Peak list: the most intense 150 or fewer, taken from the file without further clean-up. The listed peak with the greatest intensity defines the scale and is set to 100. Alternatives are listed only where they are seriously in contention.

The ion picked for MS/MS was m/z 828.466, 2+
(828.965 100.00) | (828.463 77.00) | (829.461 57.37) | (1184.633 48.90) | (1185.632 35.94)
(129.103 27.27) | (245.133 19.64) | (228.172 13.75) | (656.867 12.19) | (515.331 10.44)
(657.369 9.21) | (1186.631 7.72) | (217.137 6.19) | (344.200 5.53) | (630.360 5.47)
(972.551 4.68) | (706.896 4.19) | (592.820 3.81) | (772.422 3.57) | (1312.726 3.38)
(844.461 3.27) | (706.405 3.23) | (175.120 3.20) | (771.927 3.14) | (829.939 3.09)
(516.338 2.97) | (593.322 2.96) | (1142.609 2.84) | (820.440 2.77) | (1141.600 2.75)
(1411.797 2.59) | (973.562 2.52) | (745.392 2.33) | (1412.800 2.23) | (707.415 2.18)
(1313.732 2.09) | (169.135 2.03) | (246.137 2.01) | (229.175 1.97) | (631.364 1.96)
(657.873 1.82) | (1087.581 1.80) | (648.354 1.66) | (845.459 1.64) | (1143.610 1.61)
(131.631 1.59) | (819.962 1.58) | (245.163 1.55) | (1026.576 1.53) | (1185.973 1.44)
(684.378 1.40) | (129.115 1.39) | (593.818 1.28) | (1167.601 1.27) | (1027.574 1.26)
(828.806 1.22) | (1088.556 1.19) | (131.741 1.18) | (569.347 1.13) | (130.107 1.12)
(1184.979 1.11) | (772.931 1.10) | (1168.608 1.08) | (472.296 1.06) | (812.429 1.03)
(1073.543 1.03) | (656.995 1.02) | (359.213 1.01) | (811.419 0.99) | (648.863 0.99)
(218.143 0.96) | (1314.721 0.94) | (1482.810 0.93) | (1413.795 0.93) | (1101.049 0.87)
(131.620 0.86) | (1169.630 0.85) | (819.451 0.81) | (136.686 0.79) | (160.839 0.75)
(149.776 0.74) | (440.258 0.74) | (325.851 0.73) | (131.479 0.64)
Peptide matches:
1) IMVKPDKVDDLGAVR (0.99)
Mods: none; Molecular formula: C72H126N20O22S; Theoretical neutral mass: 1654.9076 Da; Bond coverage: 11 of 14; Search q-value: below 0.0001; Measured neutral mass: 1654.917 Da
What each peak is: 129.12 (immonium R), 175.12 (y1), 217.14 (a2), 218.14 (a2 iso1), 228.17 (int. VK), 229.18 (int. VK iso1), 245.13 (b2), 246.14 (b2 iso1), 344.20 (b3), 359.21 (int. MVK), 472.30 (b4), 515.33 (y5), 516.34 (y5 iso1), 569.35 (b5), 592.82 (y11++), 593.32 (y11++ iso1), 593.82 (y11++ iso2), 630.36 (y6), 631.36 (y6 iso1), 648.35 (y12-NH3++), 656.87 (y12++), 657.37 (y12++ iso1), 657.87 (y12++ iso2), 684.38 (b6), 706.41 (y13++), 745.39 (y7), 771.93 (y14++), 772.42 (y14++ iso1), 819.45 (precursor-H2O++), 819.96 (precursor-NH3++), 828.46 (precursor++), 828.97 (precursor++ iso1), 829.46 (precursor++ iso2), 844.46 (y8), 845.46 (y8 iso1), 972.55 (y9), 973.56 (y9 iso1), 1026.58 (b9), 1027.57 (b9 iso1), 1087.58 (y10), 1141.60 (b10), 1142.61 (b10 iso1), 1143.61 (b10 iso2), 1167.60 (y11-NH3), 1168.61 (y11-NH3 iso1), 1184.63 (y11), 1185.63 (y11 iso1), 1186.63 (y11 iso2), 1312.73 (y12), 1313.73 (y12 iso1), 1411.80 (y13), 1412.80 (y13 iso1), 1413.80 (y13 iso2)

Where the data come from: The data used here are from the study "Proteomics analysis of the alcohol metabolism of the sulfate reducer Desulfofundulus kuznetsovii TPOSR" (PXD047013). Biological source: Desulfofundulus sp. TPOSR. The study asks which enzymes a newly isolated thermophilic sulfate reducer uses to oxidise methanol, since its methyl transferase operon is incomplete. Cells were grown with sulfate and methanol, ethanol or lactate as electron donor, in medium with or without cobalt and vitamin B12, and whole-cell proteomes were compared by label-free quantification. Cell pellets sonicated in Tris-HCl, reduced (DTT), denatured (urea), alkylated (acrylamide), protein aggregation capture on magnetic beads, trypsin digestion, C8 cleanup; nanoLC C18 50 min gradient, Orbitrap Exploris 480 MS/MS, label-free quantification. The digestion used trypsin. Fragmentation was carried out by HCD, with Orbitrap Exploris 480 as the instrument.